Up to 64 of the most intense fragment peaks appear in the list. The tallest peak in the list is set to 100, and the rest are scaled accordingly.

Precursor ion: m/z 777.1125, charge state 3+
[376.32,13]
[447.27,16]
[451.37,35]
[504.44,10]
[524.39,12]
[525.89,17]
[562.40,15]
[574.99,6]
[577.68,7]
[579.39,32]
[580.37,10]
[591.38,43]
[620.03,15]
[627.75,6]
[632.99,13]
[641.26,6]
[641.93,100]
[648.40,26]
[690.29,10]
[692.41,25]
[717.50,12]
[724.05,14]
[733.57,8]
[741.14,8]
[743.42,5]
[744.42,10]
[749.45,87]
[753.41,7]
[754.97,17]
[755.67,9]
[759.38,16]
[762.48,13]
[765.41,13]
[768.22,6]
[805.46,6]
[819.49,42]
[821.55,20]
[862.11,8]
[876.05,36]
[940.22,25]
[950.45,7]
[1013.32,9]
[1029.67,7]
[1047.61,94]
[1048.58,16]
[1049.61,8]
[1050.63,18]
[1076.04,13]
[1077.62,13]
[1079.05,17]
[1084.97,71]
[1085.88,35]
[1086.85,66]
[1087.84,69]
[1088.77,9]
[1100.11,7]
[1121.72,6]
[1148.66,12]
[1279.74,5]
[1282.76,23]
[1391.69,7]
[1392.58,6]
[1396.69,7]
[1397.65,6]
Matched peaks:
451.37	y1
579.39	y2
692.41	y3
821.55	y4
950.45	y5
1047.61	y6
524.39	y6++
1148.66	y7
574.99	y7++
1279.74	y8
1050.63	b4
525.89	b4++
591.38	b5++
1282.76	b6
641.93	b6++
690.29	b7++
754.97	b8++
819.49	b9++
876.05	b10++
940.22	b11++
562.40	y2-NH3
1029.67	y6-H2O
1391.69	y9-NH3
632.99	b6-H2O++
580.37	y2 isotope
1048.58	y6 isotope
1392.58	y9-NH3 isotope
Peptide candidates: {"(tmtpro)-PK(tmtpro)SEMTPEELQK(tmtpro)": "firm"}
PTMs: a TMTpro tag on the N-terminus, a TMTpro tag on K2 and a TMTpro tag on K12
Molecular formula: C84[13C]21H176N18[15N]6O31S
Bonds covered: 8 of 11
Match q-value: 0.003
From protein: Small nuclear ribonucleoprotein Sm D2 (SNRPD2, P62316)
Residues: 7-18
Taxon: Homo sapiens
Neutral mass: 2328.316 Da
Order not shown by the fragments: P1-E4

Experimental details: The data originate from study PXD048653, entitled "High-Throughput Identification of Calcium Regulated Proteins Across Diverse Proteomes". Sample: Homo sapiens. Experimental condition: strain: HEK293T; material: cell lysate, soluble fraction after heating; treatment: thermal gradient 42-62 °C (PISA); fraction: 3. Cleaved with trypsin. Run on Orbitrap Eclipse, fragmented with CID. MS2 resolution: low (0.5 m/z tolerance).